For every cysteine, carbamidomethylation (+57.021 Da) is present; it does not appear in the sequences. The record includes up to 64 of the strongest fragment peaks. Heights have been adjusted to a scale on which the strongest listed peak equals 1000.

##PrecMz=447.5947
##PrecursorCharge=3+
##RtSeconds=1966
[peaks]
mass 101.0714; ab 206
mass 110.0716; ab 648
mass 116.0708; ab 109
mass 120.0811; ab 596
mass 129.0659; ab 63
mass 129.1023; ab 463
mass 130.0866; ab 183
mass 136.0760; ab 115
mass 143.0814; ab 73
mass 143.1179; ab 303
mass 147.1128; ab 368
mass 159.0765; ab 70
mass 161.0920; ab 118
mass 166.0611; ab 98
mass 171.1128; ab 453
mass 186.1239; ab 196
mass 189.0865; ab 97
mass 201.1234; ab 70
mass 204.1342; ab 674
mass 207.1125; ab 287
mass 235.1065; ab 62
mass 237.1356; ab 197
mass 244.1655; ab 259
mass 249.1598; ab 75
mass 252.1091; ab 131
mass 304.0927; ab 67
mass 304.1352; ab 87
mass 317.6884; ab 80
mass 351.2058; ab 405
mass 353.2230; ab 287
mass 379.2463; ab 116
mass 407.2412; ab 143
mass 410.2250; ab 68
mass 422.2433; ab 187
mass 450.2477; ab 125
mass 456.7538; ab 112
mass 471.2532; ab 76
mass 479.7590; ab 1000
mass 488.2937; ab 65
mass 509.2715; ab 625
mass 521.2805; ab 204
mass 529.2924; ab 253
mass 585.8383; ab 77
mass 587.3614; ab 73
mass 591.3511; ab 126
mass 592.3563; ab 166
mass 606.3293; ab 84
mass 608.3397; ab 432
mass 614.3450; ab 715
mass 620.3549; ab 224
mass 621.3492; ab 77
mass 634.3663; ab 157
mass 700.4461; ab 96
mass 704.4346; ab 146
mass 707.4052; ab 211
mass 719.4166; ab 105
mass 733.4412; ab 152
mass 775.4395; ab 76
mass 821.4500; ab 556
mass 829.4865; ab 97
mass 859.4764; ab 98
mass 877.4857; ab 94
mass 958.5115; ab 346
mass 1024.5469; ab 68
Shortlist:
- LGLVHNVVSAFGK	0.99
Mods: none; Formula: C62H101N17O16; Error: +0.8 ppm; Matched intensity: 70%; Backbone bonds with an ion: 12 of 12; Observed mass: 1339.762 Da; Order not fixed by the main ion series: none
Marked peaks: 110.0716 (imm. H), 120.0811 (imm. F), 129.1023 (y1-H2O), 130.0866 (y1-NH3), 143.1179 (a2), 147.1128 (y1), 159.0765 (internal-SA), 171.1128 (b2), 186.1239 (y2-H2O), 204.1342 (y2), 237.1356 (internal-VH), 252.1091 (internal-HN), 317.6884 (b6²⁺), 351.2058 (y3), 407.2412 (internal-GLVH), 422.2433 (y4), 450.2477 (internal-VHNV), 479.7590 (y9²⁺), 509.2715 (y5), 529.2924 (y10²⁺), 585.8383 (y11²⁺), 608.3397 (y6), 614.3450 (y12²⁺), 634.3663 (b6), 707.4052 (y7), 733.4412 (b7), 821.4500 (y8), 958.5115 (y9)

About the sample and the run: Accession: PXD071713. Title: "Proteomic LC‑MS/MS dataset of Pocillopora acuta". The biological material was derived from Pocillopora acuta. Sample details: material: whole larvae (pool of 10); time: stage 4 settler. Digestion was done with trypsin. Fragmentation by HCD; spectra measured on Q Exactive HF.